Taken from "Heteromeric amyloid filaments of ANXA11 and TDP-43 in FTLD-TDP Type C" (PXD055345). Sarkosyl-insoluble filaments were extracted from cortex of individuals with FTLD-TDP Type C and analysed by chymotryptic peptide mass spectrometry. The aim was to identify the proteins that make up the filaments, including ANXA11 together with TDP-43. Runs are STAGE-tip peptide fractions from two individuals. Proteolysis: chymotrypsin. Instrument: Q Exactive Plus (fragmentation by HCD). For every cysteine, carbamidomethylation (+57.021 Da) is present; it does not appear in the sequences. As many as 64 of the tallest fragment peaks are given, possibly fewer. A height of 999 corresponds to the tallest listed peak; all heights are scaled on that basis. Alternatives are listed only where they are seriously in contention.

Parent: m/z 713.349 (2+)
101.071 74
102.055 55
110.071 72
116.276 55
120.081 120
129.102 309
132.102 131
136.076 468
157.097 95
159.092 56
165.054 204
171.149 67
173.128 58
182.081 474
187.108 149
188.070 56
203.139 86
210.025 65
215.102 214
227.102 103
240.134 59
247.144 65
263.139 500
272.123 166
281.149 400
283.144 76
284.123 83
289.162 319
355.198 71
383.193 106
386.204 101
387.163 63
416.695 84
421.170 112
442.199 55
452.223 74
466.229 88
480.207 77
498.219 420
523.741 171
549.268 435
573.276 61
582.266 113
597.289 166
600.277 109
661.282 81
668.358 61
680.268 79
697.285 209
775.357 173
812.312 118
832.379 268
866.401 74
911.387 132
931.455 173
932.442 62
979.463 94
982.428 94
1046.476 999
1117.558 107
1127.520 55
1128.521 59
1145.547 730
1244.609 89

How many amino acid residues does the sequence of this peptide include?
Its length is 12 residues.

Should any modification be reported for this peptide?
Nope.

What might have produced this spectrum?
KQEYPEGVDVVY (prob. 99%)

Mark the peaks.
1046.476: b9+, 1145.547: b10+, 263.139: y2-H2O+, 182.081: y1+, 136.076: Y immonium, 549.268: b4+, 498.219: internal PEGVD, 281.149: y2+, 129.102: internal GV-CO, 832.379: b7+, 215.102: internal VD, 775.357: b6+, 931.455: b8+, 523.741: b9++, 597.289: internal PEGVDV, 272.123: internal GVD, 187.108: internal VD-CO, 421.170: internal QEY, 1117.558: a10+, 383.193: internal PEGV, 227.102: internal PE, 386.204: b3+, 157.097: internal GV, 1244.609: b11+, 466.229: b8++, 416.695: b7++, 284.123: internal PEG, 101.071: Q immonium, 573.276: b10++, 240.134: b2-NH3+, 1128.521: b10-NH3+, 1127.520: b10-H2O+, 102.055: E immonium

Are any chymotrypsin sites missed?
There are none.

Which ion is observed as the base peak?
Peak m/z 1046.476 -> b9+: the first 9 residues (KQEYPEGVD), charge 1+.

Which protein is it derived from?
Prostaglandin reductase 3 (PTGR3, Q8N4Q0), residues 234 to 245.

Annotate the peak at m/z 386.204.
Assignment for m/z 386.204: b3+, i.e. the first 3 residues (KQE), charge 1+.